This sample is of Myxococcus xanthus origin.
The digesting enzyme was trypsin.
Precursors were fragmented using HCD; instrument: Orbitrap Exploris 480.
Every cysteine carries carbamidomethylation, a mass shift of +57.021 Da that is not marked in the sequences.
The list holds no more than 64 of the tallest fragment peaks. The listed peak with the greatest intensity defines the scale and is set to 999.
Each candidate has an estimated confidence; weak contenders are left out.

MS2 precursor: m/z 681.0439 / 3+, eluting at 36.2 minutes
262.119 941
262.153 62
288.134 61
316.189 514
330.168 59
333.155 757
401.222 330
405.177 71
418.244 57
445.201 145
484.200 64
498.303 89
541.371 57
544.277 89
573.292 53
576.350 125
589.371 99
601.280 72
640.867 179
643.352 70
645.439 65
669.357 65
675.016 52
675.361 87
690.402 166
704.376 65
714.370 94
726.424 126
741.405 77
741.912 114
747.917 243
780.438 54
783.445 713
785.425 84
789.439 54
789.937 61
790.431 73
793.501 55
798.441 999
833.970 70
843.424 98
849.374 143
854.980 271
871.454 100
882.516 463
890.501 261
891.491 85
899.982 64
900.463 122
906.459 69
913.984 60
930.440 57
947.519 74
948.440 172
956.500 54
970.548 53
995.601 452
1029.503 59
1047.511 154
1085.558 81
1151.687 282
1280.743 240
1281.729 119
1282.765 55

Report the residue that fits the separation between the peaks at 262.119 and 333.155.
A gap of 71.036 fits alanine (A), residue mass 71.037.

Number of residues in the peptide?
Its length is 19 residues.

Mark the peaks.
589.371 = y5; 726.424 = y6 +H; 783.445 = y7 +G; 882.516 = y8 +V; 995.601 = y9 +L; 498.303 = y9(2+); 1151.687 = y11 +GV; 576.350 = y11(2+); 1280.743 = y12 +E; 640.867 = y12(2+); 690.402 = y13(2+) +V; 747.917 = y14(2+) +D; 798.441 = y15(2+) +T; 854.980 = y16(2+) +I; 890.501 = y17(2+) +A; 947.519 = y18(2+) +N; 262.119 = b2 +FN; 333.155 = b3 +A; 789.439 = y15-18(2+); 675.361 = prec-17(3+); 330.168 = internal ITD; 789.937 = y15-18(2+) M+1; 790.431 = y15-18(2+) M+2

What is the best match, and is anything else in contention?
{"FNAITDVEGVLVGHSTLIR": "confident, 99%"}